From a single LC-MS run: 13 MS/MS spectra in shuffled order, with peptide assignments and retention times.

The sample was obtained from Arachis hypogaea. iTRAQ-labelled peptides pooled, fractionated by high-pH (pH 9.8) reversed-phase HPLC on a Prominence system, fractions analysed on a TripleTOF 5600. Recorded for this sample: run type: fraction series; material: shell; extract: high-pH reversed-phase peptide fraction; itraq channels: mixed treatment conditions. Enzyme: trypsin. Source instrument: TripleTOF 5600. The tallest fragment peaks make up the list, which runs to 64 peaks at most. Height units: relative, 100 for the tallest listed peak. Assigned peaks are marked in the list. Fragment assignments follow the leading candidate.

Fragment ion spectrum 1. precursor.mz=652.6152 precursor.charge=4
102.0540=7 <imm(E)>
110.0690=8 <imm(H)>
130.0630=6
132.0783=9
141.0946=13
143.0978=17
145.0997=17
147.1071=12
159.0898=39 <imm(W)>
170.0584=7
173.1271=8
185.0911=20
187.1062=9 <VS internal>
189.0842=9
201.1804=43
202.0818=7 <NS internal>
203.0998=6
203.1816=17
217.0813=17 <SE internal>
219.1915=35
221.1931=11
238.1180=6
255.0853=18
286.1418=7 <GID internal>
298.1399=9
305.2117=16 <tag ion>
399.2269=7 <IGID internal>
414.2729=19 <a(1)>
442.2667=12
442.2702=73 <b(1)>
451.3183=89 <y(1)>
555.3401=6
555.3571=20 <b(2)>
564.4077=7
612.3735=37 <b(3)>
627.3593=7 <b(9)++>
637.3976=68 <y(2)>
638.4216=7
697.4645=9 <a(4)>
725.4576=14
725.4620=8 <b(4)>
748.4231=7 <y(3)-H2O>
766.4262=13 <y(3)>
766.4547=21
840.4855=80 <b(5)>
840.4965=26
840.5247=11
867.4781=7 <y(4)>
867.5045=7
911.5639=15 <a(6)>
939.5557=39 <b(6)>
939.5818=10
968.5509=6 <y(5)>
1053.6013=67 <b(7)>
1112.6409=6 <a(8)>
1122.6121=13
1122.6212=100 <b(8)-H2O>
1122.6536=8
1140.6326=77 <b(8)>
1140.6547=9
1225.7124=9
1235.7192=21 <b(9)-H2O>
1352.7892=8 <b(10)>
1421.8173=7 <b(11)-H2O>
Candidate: (itraq8)-HIGIDVNSIVSEATTEWK(itraq8), confident, 99%
tR = 46.9 min

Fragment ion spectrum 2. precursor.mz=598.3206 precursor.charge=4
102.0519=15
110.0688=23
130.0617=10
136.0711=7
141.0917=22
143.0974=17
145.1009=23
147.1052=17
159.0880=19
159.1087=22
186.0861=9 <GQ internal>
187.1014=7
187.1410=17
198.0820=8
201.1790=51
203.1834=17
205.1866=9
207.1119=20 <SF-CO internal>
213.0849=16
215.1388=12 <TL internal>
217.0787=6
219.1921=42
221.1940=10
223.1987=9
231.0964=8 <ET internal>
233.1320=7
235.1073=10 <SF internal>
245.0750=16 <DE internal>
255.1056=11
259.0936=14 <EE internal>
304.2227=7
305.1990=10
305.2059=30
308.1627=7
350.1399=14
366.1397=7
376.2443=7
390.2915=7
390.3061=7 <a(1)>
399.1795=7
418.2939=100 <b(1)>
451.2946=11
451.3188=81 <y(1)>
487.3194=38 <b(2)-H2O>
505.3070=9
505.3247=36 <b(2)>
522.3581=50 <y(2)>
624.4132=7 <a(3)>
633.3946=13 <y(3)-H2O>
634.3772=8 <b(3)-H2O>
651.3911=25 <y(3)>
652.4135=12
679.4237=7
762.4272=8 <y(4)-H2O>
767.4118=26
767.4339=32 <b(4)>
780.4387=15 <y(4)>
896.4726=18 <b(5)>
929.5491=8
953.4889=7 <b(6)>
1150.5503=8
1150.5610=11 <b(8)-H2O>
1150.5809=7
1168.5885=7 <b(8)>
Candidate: (itraq8)-ISFDEGQSVETLEEAK(itraq8), confident, 99%
tR = 31.8 min

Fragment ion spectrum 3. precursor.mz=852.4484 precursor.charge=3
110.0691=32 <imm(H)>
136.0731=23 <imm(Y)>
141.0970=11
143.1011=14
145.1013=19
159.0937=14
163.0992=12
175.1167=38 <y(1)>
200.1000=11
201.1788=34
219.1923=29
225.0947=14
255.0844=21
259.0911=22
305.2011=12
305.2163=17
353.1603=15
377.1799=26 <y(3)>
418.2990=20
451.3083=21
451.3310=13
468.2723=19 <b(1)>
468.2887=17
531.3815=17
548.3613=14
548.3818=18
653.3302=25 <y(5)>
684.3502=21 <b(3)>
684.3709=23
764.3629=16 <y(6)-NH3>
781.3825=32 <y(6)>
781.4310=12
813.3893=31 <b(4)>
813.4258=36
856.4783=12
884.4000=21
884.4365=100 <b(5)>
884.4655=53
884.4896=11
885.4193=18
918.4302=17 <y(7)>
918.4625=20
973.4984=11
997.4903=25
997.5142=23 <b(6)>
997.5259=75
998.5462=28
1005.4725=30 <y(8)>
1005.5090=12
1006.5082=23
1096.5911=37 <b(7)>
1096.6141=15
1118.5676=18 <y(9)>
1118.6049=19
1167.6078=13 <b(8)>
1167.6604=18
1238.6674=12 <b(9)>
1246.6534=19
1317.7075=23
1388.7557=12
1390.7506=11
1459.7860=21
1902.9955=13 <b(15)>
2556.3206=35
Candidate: (itraq8)-YTDEALVAAAQLSHQYISDR, confident, 99%
tR = 46.3 min

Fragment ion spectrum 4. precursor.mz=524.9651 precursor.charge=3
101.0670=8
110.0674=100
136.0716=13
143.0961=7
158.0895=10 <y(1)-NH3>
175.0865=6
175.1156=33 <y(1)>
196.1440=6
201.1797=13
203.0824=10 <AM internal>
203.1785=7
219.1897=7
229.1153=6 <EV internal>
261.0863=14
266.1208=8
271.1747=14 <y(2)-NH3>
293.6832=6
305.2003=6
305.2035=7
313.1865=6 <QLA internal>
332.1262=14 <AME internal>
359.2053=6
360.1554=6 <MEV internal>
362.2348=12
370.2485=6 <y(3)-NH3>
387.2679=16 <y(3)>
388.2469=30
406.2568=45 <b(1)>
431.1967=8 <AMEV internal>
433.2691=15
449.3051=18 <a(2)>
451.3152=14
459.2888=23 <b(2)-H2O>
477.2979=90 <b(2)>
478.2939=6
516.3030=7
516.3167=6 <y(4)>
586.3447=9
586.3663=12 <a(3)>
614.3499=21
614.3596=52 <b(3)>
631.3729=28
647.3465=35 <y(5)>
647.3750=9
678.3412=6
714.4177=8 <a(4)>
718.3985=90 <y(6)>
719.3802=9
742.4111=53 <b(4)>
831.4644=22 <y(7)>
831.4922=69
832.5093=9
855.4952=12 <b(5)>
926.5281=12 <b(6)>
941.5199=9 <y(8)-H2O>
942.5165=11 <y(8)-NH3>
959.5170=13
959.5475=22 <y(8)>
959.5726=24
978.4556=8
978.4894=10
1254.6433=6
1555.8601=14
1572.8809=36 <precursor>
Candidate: (itraq8)-TAHQLAMEVIR, confident, 99%
tR = 18.1 min

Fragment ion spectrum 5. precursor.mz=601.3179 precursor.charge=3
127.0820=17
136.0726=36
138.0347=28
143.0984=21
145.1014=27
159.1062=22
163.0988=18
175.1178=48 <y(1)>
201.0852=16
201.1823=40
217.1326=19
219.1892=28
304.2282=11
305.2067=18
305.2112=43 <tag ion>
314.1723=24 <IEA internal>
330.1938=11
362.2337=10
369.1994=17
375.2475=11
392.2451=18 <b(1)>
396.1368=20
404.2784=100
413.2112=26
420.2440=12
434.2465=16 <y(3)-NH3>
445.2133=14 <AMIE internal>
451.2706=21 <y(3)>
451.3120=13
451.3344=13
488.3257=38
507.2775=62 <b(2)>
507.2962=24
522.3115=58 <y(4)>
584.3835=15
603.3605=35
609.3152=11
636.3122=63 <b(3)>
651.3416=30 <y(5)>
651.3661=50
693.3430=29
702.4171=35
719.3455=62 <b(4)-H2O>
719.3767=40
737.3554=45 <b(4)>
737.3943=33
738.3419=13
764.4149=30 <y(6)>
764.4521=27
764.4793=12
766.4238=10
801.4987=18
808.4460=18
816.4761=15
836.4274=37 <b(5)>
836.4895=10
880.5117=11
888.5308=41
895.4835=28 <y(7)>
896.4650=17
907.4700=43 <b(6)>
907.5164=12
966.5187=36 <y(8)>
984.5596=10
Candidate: (itraq8)-SDETVAMIEAYLR, confident, 99%
tR = 53.1 min

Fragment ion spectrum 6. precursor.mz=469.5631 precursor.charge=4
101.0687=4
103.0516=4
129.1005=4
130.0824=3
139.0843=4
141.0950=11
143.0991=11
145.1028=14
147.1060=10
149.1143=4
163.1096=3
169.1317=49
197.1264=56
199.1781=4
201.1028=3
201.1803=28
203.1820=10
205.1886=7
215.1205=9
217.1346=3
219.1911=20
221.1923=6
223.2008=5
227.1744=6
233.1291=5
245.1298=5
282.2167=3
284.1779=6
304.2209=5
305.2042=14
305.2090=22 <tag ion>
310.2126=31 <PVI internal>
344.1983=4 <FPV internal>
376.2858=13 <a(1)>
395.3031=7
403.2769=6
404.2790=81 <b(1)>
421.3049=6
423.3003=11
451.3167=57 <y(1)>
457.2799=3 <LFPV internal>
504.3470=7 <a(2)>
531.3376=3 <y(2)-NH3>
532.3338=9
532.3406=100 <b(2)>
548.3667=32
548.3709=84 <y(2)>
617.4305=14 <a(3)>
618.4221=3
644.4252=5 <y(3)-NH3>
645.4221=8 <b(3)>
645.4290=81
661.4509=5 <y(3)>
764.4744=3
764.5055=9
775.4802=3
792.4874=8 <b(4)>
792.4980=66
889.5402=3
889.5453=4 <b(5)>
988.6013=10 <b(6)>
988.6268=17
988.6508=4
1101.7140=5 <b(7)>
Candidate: (itraq8)-VQLFPVILLPK(itraq8), confident, 99%
tR = 54.2 min

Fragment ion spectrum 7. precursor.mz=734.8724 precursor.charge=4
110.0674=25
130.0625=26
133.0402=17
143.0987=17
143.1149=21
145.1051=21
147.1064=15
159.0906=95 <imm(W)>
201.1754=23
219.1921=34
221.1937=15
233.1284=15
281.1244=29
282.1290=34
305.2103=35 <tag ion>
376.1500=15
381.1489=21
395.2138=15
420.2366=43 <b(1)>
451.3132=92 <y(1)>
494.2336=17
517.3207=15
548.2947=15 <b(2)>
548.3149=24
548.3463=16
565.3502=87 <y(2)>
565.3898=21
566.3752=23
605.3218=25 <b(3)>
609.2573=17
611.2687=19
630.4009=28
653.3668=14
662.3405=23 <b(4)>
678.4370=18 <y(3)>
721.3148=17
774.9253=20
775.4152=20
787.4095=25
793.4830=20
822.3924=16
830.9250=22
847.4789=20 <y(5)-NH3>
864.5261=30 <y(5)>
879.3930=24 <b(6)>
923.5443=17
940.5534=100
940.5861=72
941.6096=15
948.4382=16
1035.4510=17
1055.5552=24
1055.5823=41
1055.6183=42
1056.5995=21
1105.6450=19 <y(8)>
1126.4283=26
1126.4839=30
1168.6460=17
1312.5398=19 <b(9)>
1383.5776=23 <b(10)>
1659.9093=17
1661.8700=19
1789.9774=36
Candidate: (itraq8)-DQGGC(cam)GSC(cam)WAFSTIAAVEGINK(itraq8), confident, 99%
tR = 47.9 min

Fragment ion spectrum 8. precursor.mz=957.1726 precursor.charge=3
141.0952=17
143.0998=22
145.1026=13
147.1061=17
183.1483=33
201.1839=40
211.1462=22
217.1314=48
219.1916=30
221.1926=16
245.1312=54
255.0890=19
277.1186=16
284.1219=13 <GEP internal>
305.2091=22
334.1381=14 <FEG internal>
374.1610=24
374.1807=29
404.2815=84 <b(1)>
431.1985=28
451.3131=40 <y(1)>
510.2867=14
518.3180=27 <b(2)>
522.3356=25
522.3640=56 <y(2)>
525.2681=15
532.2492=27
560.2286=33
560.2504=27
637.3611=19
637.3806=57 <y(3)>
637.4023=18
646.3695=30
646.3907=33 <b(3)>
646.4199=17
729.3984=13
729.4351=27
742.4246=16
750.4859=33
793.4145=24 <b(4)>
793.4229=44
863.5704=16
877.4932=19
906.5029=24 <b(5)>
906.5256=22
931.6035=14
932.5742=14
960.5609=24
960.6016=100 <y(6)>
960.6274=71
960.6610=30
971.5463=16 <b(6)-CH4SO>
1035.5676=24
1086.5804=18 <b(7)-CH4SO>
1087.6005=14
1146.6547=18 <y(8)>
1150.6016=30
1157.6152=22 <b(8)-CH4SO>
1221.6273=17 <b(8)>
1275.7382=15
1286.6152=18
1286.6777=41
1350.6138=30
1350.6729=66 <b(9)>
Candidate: (itraq8)-VNQM(ox)IEDAEPFEGEPLLDAK(itraq8), confident, 99%
tR = 36.8 min

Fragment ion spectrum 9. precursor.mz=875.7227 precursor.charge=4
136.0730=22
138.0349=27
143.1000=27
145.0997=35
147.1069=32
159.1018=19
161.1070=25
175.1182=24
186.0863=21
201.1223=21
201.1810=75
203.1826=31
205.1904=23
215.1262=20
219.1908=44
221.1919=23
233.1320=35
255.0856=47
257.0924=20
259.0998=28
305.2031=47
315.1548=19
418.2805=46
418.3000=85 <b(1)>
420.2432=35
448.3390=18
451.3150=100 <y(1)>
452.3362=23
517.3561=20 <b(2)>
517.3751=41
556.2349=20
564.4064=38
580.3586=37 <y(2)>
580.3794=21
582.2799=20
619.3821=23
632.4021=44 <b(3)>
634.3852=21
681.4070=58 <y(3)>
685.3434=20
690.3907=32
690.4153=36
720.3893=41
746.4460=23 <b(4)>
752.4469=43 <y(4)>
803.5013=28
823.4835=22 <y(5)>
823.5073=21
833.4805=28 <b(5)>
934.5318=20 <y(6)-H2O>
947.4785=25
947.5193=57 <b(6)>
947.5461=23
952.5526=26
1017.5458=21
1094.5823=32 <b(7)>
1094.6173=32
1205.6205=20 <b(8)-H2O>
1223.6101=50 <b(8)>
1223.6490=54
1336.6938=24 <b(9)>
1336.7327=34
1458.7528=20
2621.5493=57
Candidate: (itraq8)-LVDNSNFELLNNSLSEVNAGIEAATEK(itraq8), confident, 99%
tR = 57.6 min

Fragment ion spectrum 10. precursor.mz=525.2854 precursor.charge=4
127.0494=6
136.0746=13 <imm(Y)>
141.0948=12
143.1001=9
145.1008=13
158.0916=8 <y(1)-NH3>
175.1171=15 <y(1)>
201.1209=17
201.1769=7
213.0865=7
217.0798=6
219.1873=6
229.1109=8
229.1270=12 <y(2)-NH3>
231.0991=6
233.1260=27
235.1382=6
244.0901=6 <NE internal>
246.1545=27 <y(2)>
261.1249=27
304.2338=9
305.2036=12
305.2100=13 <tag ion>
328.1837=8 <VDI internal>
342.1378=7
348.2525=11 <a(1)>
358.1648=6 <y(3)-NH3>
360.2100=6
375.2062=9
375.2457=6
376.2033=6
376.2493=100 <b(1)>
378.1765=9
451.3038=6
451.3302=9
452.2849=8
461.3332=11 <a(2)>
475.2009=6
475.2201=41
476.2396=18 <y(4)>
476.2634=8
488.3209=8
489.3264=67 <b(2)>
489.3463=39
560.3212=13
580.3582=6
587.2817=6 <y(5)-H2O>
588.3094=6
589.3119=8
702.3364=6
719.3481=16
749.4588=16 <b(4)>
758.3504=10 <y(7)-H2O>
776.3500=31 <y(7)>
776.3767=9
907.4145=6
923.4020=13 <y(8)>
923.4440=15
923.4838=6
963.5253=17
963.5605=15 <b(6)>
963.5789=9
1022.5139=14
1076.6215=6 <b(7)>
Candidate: (itraq8)-ALPYVDIVFGNETEAR, confident, 99%
tR = 49.7 min

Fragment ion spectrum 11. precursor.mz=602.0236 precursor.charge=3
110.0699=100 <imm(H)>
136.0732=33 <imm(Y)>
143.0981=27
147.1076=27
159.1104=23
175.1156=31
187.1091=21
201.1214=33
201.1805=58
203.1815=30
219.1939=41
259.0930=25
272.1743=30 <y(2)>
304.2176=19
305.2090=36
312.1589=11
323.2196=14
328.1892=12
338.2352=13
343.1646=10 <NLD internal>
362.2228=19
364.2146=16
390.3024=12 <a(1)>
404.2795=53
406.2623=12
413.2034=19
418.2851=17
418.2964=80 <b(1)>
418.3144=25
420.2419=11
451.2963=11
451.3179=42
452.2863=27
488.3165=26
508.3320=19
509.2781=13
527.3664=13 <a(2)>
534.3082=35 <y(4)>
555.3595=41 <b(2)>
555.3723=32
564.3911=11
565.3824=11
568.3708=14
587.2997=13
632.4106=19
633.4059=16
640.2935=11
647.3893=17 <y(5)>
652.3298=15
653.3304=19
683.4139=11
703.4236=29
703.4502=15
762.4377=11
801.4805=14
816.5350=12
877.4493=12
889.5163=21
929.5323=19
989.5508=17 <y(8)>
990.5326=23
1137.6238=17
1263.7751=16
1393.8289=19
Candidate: (itraq8)-LHLFNLDIYVPR, confident, 99%
tR = 50.3 min

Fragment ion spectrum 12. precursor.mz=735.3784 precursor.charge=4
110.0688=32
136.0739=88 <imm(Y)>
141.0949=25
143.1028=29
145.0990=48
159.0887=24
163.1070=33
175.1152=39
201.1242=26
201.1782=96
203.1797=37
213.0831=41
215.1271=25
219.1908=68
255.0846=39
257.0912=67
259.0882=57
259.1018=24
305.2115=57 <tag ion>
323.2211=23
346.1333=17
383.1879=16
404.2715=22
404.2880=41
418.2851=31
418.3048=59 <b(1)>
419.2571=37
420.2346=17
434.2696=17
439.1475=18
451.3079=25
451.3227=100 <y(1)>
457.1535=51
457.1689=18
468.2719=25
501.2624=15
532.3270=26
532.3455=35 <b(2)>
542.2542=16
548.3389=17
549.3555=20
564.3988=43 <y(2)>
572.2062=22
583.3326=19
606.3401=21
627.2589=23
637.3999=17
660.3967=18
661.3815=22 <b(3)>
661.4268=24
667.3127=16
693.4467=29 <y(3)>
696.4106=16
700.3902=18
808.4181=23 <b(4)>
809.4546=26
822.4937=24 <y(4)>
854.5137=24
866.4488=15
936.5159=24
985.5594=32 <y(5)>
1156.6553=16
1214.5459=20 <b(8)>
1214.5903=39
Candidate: (itraq8)-LNEM(ox)AGYDPDEDIGLYEEIK(itraq8), confident, 99%
tR = 37.2 min

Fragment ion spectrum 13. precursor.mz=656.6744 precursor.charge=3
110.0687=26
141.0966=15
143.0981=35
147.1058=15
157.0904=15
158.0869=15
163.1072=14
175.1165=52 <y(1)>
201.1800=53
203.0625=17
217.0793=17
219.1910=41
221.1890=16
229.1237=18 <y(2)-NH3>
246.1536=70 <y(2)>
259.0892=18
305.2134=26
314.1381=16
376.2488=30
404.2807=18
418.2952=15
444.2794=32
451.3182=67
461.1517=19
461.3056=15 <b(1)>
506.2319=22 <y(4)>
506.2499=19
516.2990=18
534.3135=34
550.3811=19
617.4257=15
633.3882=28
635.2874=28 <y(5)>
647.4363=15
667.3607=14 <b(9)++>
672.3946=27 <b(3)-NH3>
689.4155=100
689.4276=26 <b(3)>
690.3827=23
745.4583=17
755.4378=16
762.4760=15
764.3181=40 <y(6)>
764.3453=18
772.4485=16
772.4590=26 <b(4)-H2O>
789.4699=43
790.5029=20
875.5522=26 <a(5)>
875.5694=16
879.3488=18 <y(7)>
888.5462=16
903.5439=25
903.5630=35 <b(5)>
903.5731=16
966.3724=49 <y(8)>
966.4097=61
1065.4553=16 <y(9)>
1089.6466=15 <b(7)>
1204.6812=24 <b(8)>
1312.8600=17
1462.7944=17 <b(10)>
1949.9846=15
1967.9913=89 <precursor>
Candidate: (itraq8)-RIDTLVSDEEMEAR, confident, 99%
tR = 21.5 min